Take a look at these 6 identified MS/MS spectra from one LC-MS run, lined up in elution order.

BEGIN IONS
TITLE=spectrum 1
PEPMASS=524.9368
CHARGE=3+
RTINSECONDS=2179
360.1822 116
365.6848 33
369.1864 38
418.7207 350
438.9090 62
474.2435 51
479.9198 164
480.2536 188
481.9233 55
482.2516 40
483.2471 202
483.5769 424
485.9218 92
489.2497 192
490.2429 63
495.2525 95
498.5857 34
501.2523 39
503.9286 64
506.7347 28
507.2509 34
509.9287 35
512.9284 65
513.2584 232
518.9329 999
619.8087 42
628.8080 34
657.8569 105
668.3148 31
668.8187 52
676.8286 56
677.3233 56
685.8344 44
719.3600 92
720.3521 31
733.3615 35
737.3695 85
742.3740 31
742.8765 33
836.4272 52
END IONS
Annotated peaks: 360.1822 [b6-18(2+)], 369.1864 [b6(2+)], 418.7207 [y7(2+)], 438.9090 [y11(3+)], 481.9233 [y12(3+)], 490.2429 [b8-18(2+)], 518.9329 [precursor-18(3+)], 619.8087 [b10-18(2+)], 628.8080 [b10(2+)], 657.8569 [y11(2+)], 676.8286 [b11-18(2+)], 677.3233 [b11-17(2+)], 685.8344 [b11(2+)], 719.3600 [b6-18], 720.3521 [b6-17], 733.3615 [b12-18(2+)], 737.3695 [b6], 742.3740 [b12(2+)], 742.8765 [b12(2+)+i], 836.4272 [y7]
Interpretation: EEGKRHPYKMNLA
Confidence in the match: fairly high, 90%
Precursor error: +0.5 ppm | Protein: PDZ and LIM domain protein 1 (PDLIM1, O00151) | Residues: 95-107

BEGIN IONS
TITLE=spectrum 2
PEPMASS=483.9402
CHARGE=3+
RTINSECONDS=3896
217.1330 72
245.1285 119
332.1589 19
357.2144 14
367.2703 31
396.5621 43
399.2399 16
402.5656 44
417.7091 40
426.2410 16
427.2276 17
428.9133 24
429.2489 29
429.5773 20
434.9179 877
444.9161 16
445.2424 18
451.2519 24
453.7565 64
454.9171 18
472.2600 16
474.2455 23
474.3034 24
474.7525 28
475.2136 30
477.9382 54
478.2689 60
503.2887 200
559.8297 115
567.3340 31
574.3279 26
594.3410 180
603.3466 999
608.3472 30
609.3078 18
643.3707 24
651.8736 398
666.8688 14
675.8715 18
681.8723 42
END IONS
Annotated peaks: 217.1330 [a2], 245.1285 [b2], 332.1589 [b3], 357.2144 [internal SIVG], 402.5656 [y11(3+)], 434.9179 [y12(3+)], 445.2424 [b4], 453.7565 [y8(2+)], 477.9382 [precursor-18(3+)], 478.2689 [precursor-17(3+)], 503.2887 [y9(2+)], 559.8297 [y10(2+)], 574.3279 [b10(2+)], 594.3410 [y11-18(2+)], 603.3466 [y11(2+)], 651.8736 [y12(2+)], 666.8688 [b12(2+)]
Interpretation: FPSIVGRPRHQGV
Confidence in the match: high, 99%
Precursor error: -0.9 ppm

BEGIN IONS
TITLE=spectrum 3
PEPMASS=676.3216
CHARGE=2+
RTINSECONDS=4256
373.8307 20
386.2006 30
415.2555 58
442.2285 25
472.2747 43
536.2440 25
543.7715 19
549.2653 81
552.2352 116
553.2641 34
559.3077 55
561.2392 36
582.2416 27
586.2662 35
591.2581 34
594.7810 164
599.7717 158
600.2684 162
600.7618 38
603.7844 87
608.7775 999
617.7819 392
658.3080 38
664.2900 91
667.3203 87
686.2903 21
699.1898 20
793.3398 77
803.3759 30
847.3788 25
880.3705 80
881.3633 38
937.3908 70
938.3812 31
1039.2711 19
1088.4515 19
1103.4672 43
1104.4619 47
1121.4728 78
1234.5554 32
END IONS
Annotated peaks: 386.2006 [b3], 415.2555 [y4], 472.2747 [y5], 549.2653 [b4], 552.2352 [b10-18(2+)], 559.3077 [y6], 561.2392 [b10(2+)], 608.7775 [b11-18(2+)], 617.7819 [b11(2+)], 664.2900 [b5], 667.3203 [precursor-18(2+)], 793.3398 [b6], 803.3759 [y8], 880.3705 [b7], 937.3908 [b8], 1103.4672 [b10-18], 1104.4619 [b10-18+i], 1121.4728 [b10], 1234.5554 [b11]
Interpretation: KQEYDESGPSIV
Confidence in the match: high, 99%
Precursor error: -1.2 ppm

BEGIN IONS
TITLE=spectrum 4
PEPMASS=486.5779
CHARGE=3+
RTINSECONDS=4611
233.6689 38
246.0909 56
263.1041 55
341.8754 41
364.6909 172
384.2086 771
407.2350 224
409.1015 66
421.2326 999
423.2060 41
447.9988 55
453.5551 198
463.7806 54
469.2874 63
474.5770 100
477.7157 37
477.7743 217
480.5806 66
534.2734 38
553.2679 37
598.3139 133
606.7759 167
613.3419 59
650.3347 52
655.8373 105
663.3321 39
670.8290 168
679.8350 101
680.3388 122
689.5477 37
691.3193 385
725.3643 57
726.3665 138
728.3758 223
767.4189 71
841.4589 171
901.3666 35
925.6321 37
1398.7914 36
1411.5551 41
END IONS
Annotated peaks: 263.1041 [b2], 384.2086 [y7(2+)], 423.2060 [b7(2+)], 480.5806 [precursor-18(3+)], 534.2734 [y9(2+)], 598.3139 [y10(2+)], 606.7759 [b10(2+)], 613.3419 [y5], 650.3347 [internal PGYFGK], 655.8373 [y11(2+)], 663.3321 [a5], 670.8290 [b11(2+)], 691.3193 [b5], 767.4189 [y7]
Interpretation: FDKYHPGYFGKV
Confidence in the match: high, 99%
Precursor error: -1.4 ppm | Protein: Large ribosomal subunit protein uL15 (RPL27A, P46776) | Residues: 45-56

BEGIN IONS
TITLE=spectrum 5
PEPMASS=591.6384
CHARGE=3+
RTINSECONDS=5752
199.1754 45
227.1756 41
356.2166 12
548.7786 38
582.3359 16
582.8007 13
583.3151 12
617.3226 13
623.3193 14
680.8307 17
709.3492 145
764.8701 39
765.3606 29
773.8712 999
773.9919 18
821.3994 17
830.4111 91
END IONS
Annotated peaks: 227.1756 [b2], 356.2166 [b3], 617.3226 [y5], 623.3193 [y10(2+)], 680.8307 [y11(2+)], 709.3492 [y12(2+)], 764.8701 [y13-18(2+)], 765.3606 [y13-17(2+)], 773.8712 [y13(2+)], 821.3994 [b14(2+)], 830.4111 [y14(2+)]
Interpretation: IIEGDLERTEERAEL
Confidence in the match: high, 99%
Precursor error: -1.0 ppm | Protein: Tropomyosin alpha-3 chain (TPM3, P06753) | Residues: 172-186

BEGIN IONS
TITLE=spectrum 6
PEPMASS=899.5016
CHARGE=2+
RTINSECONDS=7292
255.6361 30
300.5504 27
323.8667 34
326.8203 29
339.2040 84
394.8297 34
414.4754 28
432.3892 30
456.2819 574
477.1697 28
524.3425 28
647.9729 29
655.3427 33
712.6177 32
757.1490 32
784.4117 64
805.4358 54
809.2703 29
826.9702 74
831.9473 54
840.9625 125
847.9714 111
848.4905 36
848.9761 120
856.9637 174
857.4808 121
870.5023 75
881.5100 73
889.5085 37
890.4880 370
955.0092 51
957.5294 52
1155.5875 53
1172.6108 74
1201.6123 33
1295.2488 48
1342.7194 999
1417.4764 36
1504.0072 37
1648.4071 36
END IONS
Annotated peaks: 339.2040 [internal IPQ], 456.2819 [y4], 784.4117 [b15(2+)], 831.9473 [b16-18(2+)], 840.9625 [b16(2+)], 870.5023 [b8], 890.4880 [precursor-18(2+)], 957.5294 [b9], 1155.5875 [b11-17], 1172.6108 [b11], 1201.6123 [y12], 1342.7194 [b13]
Interpretation: ILLKEGTDSSQGIPQLV
Confidence in the match: fairly high, 90%
Precursor error: +0.1 ppm | Protein: T-complex protein 1 subunit eta (CCT7, Q99832) | Residues: 7-23

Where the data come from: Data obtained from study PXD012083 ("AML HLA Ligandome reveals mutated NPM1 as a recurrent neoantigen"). Sample: Homo sapiens. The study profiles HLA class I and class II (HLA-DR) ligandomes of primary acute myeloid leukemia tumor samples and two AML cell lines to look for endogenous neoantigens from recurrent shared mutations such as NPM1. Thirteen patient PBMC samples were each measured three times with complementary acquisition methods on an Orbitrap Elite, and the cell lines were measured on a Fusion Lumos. The spectra come from peptides that were not subjected to protease digestion. Fragmentation type: CID.